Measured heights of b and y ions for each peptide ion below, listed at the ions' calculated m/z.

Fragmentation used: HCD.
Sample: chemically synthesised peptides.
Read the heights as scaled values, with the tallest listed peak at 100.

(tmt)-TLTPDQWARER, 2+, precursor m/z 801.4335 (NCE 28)
175.119 | 52 y1
304.162 | 13 y2
331.218 | 65 b1
423.222 | 9 y6++
444.302 | 56 b2
460.263 | 3 y3
529.262 | 7 y8++
531.300 | 3 y4
545.350 | 68 b3
579.786 | 2 y9++
636.328 | 4 y10++
649.856 | 17 b9++
714.378 | 31 b10++
717.379 | 5 y5
757.429 | 100 b5
845.438 | 73 y6
885.488 | 21 b6
960.465 | 1 y7
1057.517 | 26 y8
1071.567 | 9 b7
1142.604 | 10 b8
1158.565 | 9 y9
1271.649 | 13 y10
1298.705 | 6 b9
1427.748 | 32 b10

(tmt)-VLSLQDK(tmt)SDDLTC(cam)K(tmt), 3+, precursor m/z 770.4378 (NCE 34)
329.239 | 44 b1
376.276 | 26 y1
442.323 | 25 b2
529.355 | 13 b3
536.306 | 10 y2
621.895 | 7 b7++
637.354 | 12 y3
712.895 | 100 y8++
722.924 | 50 b9++
750.438 | 59 y4
780.438 | 88 b10++
865.465 | 46 y5
885.524 | 49 b6
887.504 | 9 b12++
890.979 | 12 y11++
934.495 | 40 y12++
991.037 | 50 y13++

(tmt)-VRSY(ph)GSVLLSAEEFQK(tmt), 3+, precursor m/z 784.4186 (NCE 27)
326.205 | 7 y3++
376.276 | 60 y1
490.766 | 4 y6++
504.334 | 55 y2
529.765 | 19 b7++
534.282 | 6 y7++
586.307 | 81 b8++
590.824 | 7 y8++
642.849 | 90 b9++
647.366 | 3 y9++
651.403 | 57 y3
686.365 | 32 b10++
721.884 | 18 b11++
780.445 | 50 y4
786.405 | 85 b12++
850.927 | 100 b13++
909.488 | 37 y5
924.461 | 35 b14++
980.525 | 18 y6
988.490 | 29 b15++
1058.523 | 8 b7
1067.557 | 39 y7
1171.607 | 13 b8
1180.641 | 12 y8
1284.691 | 11 b9
1371.724 | 3 b10
1442.761 | 3 b11

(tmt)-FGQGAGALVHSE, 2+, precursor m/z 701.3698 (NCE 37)
148.060 | 1 y1
235.092 | 5 y2
372.151 | 38 y3
377.239 | 8 b1
434.260 | 4 b2
471.220 | 3 y4
562.319 | 11 b3
584.327 | 5 b10++
619.340 | 13 b4
627.843 | 3 b11++
690.377 | 12 b5
747.399 | 40 b6
818.436 | 100 b7
931.520 | 82 b8
1030.588 | 38 b9

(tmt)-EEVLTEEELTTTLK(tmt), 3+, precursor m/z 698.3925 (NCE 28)
295.707 | 2 y3++
376.276 | 100 y1
489.360 | 82 y2
587.324 | 11 b3
590.407 | 68 y3
691.455 | 53 y4
700.408 | 34 b4
792.503 | 44 y5
801.456 | 23 b5
905.587 | 8 y6
930.498 | 27 b6
1059.541 | 21 b7
1188.583 | 35 b8
1301.667 | 13 b9

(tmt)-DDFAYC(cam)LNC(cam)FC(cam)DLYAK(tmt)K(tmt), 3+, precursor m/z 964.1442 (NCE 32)
345.197 | 19 b1
367.270 | 8 y2++
376.276 | 33 y1
402.789 | 13 y3++
460.224 | 56 b2
484.321 | 18 y4++
540.863 | 100 y5++
598.376 | 10 y6++
607.292 | 17 b3
678.330 | 34 b4
733.534 | 19 y2
751.926 | 13 y8++
804.571 | 32 y3
831.941 | 15 y9++
841.393 | 41 b5
888.963 | 20 y10++
945.505 | 12 y11++
967.634 | 26 y4
1001.424 | 31 b6
1025.520 | 17 y12++
1080.718 | 12 y5
1107.052 | 14 y13++
1114.508 | 16 b7
1142.570 | 7 y14++
1195.745 | 8 y6
1216.104 | 17 y15++
1228.551 | 15 b8
1258.078 | 7 b16++
1273.618 | 7 y16++
1355.776 | 9 y7
1388.581 | 4 b9
1502.844 | 4 y8

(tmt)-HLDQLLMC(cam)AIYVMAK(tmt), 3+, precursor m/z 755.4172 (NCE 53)
184.118 | 3 b1++
240.660 | 2 b2++
298.174 | 33 b3++
362.203 | 76 b4++
367.229 | 59 b1
376.276 | 26 y1
418.745 | 11 b5++
447.313 | 25 y2
480.313 | 19 b2
578.353 | 16 y3
595.340 | 100 b3
677.422 | 5 y4
723.399 | 80 b4
836.483 | 30 b5
840.485 | 2 y5
949.567 | 11 b6
1080.607 | 1 b7